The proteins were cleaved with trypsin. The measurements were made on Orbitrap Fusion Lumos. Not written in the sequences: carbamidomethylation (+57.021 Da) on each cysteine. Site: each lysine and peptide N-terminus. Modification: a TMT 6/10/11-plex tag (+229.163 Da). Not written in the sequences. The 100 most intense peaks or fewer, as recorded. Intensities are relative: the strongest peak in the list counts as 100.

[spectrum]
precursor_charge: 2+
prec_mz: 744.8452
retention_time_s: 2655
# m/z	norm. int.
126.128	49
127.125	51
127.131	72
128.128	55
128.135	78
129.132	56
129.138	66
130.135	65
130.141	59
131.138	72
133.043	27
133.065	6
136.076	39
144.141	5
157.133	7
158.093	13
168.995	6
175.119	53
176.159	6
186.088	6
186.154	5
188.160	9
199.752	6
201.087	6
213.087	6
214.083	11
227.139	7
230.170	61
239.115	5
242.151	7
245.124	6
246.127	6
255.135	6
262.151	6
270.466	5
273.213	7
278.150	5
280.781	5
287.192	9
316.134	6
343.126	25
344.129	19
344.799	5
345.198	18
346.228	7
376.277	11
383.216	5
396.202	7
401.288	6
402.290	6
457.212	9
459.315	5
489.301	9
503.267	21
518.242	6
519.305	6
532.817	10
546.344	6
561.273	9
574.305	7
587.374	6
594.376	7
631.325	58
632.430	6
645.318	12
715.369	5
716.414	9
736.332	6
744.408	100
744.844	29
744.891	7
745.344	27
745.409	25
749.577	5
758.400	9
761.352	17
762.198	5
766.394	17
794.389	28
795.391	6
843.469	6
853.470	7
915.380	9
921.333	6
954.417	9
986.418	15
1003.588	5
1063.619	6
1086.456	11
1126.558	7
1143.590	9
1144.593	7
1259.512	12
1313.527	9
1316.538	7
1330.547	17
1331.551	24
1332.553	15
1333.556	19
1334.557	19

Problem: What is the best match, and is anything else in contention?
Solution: GSEAGYCCLSR, 99%

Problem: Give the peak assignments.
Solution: {"175.119": "y1", "262.151": "y2", "915.380": "y7", "986.418": "y8", "287.192": "b1", "503.267": "b3", "574.305": "b4", "631.325": "b5", "794.389": "b6", "954.417": "b7", "158.093": "y1-NH3", "245.124": "y2-NH3", "518.242": "y4-NH3", "346.228": "a2", "766.394": "a6", "736.332": "precursor-NH3²⁺", "744.844": "precursor²⁺", "133.043": "C(cam) immonium", "136.076": "Y immonium", "230.170": "cleaved tag", "126.128": "tag reporter", "127.125": "tag reporter", "127.131": "tag reporter", "128.128": "tag reporter", "128.135": "tag reporter", "129.132": "tag reporter", "129.138": "tag reporter", "130.135": "tag reporter", "130.141": "tag reporter", "131.138": "tag reporter", "745.344": "precursor²⁺ 13C", "795.391": "b6 13C"}

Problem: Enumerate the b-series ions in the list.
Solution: b1, b3, b4, b5, b6 and b7.